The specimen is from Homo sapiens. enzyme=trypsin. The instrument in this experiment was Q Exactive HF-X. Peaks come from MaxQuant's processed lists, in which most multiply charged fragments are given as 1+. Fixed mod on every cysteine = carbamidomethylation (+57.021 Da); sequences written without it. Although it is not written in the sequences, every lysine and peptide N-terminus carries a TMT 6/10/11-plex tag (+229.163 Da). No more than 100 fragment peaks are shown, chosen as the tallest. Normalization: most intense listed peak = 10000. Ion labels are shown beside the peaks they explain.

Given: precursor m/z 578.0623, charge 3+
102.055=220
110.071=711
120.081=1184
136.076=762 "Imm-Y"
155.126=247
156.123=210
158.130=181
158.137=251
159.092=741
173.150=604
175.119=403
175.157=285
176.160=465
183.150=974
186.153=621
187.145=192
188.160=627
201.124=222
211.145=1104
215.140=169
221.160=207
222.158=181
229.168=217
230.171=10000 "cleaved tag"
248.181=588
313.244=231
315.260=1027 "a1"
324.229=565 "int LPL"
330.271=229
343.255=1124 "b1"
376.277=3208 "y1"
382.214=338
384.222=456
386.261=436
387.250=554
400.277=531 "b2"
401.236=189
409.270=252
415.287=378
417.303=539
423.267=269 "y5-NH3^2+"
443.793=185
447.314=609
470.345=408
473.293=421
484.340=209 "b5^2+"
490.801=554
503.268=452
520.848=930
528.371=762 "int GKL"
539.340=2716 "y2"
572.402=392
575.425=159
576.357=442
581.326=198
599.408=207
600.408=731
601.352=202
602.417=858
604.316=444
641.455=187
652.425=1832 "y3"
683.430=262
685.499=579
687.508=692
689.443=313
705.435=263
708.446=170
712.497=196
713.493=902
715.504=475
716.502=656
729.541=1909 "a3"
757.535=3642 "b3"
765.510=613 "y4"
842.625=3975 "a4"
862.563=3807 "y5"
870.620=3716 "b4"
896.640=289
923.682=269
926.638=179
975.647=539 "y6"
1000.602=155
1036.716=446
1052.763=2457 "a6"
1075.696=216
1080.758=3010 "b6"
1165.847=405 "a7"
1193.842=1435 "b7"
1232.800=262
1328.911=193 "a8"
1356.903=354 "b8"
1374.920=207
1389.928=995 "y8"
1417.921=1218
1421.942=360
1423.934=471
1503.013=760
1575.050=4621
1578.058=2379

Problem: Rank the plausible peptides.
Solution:
#1 LGKLPLLYK - 0.99

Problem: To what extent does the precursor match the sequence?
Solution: From the calculated m/z, 578.0616, an error of +1.1 ppm follows.

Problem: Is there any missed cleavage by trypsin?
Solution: Yes, 1: after K3.